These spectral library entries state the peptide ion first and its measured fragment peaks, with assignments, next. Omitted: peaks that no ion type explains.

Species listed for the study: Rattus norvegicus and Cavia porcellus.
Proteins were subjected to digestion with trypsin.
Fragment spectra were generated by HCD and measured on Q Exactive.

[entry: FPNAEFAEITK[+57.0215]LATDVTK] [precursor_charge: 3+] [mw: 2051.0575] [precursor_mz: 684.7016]
  147.114[78] (y1)
  217.136[57] (a2)
  230.152[27] (y2-H2O)
  245.131[42] (b2)
  248.163[79] (y2)
  283.143[69] (int. PNA)
  315.133[41] (int. NAE)
  347.233[44] (y3)
  348.159[51] (int. AEF)
  412.185[35] (int. PNAE)
  559.256[34] (b5)
  563.308[47] (y5)
  634.348[86] (y6)
  701.358[46] (b12-NH3++)
  747.433[100] (y7)
  932.550[42] (y8)
  1033.601[65] (y9)
  1146.686[26] (y10)
//
ID confidence: strong